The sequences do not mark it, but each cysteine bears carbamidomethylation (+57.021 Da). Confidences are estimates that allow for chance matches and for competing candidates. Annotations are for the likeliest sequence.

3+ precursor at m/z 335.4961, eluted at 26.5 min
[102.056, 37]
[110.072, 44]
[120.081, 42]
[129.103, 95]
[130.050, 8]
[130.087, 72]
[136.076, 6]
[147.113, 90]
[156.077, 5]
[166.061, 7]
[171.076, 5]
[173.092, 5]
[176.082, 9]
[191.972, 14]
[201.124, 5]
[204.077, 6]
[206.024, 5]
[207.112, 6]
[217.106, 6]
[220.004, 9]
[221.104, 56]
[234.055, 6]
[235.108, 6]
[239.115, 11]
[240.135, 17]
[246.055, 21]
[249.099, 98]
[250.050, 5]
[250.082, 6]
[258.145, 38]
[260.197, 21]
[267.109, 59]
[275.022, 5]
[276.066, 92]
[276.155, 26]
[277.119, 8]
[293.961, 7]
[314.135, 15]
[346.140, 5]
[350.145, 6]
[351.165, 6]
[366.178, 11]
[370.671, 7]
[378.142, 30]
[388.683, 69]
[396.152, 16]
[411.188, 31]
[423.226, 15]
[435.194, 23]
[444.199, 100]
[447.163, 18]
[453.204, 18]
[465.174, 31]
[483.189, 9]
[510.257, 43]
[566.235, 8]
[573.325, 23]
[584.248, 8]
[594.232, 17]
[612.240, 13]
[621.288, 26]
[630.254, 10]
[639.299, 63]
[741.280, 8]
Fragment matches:
imm E	102.056
imm H	110.072
imm F	120.081
y1-H2O	129.103
y1-NH3	130.087
y1	147.113
a2	201.124
internal-SF-CO	207.112
internal-SF	235.108
internal-EH-CO	239.115
internal-EH-H2O	249.099
y2-H2O	258.145
internal-EH	267.109
y2	276.155
internal-FE	277.119
b3	366.178
internal-EHE-H2O	378.142
y6++	388.683
internal-EHE	396.152
y3	423.226
y7-H2O++	444.199
y7++	453.204
y4	510.257
y5-H2O	621.288
y5	639.299
Proposed peptide: VEHESFEK
Estimated confidence: 0.99
Modifications: none; Molecular formula: C44H65N11O16; Error: +5.4 ppm; Matched intensity: 65%; Bonds covered: 7 of 7; Species: Homo sapiens; Measured neutral mass: 1003.466 Da

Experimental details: Sample organism: Homo sapiens. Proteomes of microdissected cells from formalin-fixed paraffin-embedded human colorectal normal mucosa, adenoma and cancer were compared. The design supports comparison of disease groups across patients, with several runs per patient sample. Recorded for this sample: material: colorectal tissue, microdissected cells (FFPE); clinical group: cancer. Proteins were digested with trypsin. MS2 fragmentation method: HCD.